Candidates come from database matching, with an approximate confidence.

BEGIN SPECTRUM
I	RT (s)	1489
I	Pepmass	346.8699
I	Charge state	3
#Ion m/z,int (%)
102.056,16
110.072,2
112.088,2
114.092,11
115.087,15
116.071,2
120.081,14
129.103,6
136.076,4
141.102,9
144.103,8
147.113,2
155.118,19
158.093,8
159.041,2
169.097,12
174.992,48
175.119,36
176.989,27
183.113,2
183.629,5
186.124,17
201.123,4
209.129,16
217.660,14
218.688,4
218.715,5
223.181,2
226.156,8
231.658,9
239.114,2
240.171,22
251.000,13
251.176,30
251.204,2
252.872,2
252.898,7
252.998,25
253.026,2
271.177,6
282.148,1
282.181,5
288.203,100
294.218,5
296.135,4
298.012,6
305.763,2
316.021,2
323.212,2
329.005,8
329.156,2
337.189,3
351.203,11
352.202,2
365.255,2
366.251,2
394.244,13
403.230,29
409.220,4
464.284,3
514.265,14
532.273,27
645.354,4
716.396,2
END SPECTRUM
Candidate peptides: {"(+26.02)-AKPALEDLR": "highly likely"}
Calculated mass: 1037.5869 Da
Precursor mass error: +0.9 ppm
Bonds covered: 7 of 8
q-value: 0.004
Protein match: Apolipoprotein A-I (APOA1, P02647)
Location: 231-239
Order not shown by the fragments: A1-K2
Annotated peaks:
Imm-E: 102.056
Imm-R-17: 112.088
y1-17: 158.093
y1: 175.119
b2-17: 209.129
b2: 226.156
y2-17: 271.177
PAL internal: 282.181
y2: 288.203
b3: 323.212
a4: 366.251
b4: 394.244
y3: 403.230
y4-18: 514.265
y4: 532.273
y5: 645.354
y6: 716.396

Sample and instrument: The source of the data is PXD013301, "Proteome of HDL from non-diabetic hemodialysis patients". The sample is from Homo sapiens. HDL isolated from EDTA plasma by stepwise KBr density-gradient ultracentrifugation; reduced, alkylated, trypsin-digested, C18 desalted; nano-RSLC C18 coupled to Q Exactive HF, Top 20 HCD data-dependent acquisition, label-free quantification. Conditions of this sample: material: HDL from plasma; clinical group: healthy control (potential kidney donor). The digestion used trypsin.